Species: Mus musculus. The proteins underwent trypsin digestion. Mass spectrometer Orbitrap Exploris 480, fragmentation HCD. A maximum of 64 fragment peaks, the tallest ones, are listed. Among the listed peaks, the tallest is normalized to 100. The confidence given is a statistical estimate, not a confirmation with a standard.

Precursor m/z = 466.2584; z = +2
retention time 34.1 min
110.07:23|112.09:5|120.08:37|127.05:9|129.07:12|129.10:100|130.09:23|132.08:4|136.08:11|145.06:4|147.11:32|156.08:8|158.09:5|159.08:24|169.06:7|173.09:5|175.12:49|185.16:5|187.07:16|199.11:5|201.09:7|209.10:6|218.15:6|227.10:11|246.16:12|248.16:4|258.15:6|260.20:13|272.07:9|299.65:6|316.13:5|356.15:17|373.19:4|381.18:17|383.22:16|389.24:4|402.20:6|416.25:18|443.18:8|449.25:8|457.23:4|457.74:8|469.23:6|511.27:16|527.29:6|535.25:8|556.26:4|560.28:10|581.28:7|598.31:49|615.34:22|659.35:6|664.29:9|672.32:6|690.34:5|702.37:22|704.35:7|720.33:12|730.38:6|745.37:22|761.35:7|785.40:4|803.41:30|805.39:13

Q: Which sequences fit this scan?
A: KTSPEELK
Posterior probability: 99%
Runners-up: none

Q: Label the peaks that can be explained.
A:
* 129.10 = y1-H2O
* 130.09 = y1-NH3
* 147.11 = y1
* 199.11 = b4-NH3++
* 260.20 = y2
* 299.65 = y5-NH3++
* 356.15 = internal PEE
* 389.24 = y3
* 443.18 = internal SPEE
* 457.74 = precursor-NH3++
* 469.23 = internal PEEL
* 598.31 = y5-NH3
* 615.34 = y5
* 672.32 = b6
* 702.37 = y6
* 785.40 = b7
* 803.41 = y7